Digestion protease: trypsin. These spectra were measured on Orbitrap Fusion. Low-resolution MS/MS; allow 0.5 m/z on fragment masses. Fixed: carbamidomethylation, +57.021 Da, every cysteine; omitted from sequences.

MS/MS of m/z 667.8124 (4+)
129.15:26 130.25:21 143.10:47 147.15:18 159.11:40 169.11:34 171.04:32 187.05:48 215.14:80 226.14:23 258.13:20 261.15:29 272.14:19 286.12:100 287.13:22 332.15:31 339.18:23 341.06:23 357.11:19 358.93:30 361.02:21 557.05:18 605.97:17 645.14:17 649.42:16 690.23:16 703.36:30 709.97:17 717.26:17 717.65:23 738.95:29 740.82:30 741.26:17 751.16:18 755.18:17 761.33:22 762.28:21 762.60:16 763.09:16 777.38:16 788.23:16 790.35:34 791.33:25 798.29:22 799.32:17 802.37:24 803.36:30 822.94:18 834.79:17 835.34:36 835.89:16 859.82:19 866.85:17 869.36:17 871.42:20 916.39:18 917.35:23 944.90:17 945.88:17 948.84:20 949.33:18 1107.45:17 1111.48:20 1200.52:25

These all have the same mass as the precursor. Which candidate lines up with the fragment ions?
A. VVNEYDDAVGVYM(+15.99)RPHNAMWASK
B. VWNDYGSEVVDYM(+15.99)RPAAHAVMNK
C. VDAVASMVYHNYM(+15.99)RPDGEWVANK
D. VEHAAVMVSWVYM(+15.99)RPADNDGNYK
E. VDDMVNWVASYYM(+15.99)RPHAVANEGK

Answer: C
Matched fragment ions of the b and y series: 5 for A, 7 for B, 12 for C, 3 for D and 6 for E.

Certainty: 90%
Other contenders: VDAVASM(+15.99)VYHNYMRPDGEWVANK (confidence 5%)
Peaks accounted for (best match): y1 147.15; Imm-W 159.11; a2 187.05; b2 215.14; a3 258.13; y2 261.15; b3 286.12; y3 332.15; y13++ 798.29; y7 803.36; y14++ or b15-H2O++ 866.85; y18++ 1107.45